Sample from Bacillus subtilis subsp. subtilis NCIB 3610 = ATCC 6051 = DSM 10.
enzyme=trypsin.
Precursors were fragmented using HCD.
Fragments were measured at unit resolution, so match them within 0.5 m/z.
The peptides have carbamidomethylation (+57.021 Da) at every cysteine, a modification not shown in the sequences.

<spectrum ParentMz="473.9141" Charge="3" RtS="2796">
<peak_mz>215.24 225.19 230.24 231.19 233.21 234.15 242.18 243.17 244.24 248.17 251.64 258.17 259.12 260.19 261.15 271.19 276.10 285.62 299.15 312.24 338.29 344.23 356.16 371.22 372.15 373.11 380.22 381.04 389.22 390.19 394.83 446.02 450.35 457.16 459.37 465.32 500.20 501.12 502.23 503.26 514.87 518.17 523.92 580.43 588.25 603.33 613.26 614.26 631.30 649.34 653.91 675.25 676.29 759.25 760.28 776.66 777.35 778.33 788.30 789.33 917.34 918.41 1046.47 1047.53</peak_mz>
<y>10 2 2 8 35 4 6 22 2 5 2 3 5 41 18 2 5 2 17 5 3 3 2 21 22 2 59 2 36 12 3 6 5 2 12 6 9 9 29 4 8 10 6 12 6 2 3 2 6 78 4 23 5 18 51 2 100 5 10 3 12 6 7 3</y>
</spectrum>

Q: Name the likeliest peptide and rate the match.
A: LFLEEISEFHR
Confidence in the match: confident

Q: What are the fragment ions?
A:
m/z 233.21: a2
m/z 312.24: y2
m/z 338.29: y5++
m/z 356.16: b3-H2O
m/z 394.83: y6++
m/z 459.37: y7++
m/z 514.87: y8-H2O++
m/z 523.92: y8++
m/z 580.43: y9++
m/z 588.25: y4
m/z 653.91: y10++
m/z 675.25: y5
m/z 676.29: y5 isotope
m/z 788.30: y6
m/z 789.33: y6 isotope
m/z 917.34: y7
m/z 918.41: y7 isotope
m/z 1046.47: y8
m/z 1047.53: y8 isotope

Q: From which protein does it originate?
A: Polyketide biosynthesis 3-hydroxy-3-methylglutaryl-ACP synthase PksG (pksG, P40830), residues 404 to 414.

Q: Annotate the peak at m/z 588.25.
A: The identity of the m/z 588.25 peak is y4: the last 4 residues (EFHR), charge 1+.

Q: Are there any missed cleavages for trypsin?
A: None present.

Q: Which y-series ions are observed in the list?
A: y2, y4, y5, y6, y7, y8, y9 and y10.